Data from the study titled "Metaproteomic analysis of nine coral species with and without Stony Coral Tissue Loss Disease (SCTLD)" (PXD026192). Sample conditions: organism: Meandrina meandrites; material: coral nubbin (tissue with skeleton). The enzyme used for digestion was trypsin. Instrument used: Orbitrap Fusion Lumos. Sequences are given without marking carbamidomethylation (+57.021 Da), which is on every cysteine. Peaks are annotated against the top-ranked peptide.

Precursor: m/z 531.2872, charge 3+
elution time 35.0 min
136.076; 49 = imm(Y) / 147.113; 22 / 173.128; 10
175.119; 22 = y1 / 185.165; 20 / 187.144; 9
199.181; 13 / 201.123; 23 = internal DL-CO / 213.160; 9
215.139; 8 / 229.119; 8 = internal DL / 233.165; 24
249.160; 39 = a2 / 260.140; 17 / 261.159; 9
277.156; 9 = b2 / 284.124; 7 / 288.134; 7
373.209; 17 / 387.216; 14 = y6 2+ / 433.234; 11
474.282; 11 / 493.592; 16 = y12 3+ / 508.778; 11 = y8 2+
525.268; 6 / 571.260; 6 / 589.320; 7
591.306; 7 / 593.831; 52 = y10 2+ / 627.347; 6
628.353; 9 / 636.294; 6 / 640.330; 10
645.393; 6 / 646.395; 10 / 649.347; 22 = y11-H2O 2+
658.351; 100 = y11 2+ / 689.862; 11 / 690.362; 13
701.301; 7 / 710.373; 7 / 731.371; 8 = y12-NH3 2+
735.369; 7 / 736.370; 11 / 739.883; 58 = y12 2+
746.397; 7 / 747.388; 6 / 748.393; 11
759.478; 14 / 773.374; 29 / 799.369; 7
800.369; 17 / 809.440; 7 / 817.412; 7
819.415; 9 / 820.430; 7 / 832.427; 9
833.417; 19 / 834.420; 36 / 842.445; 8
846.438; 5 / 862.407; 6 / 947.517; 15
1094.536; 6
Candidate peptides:
1) LYEGLKDLAEERR, 99%
Modifications: none; Mass error: +2.0 ppm; Explained intensity: 44%; Bond coverage: 6 of 12; Neutral mass: 1590.840 Da; Order not fixed by the main ion series: G4-L5, K6-D7, L8-R12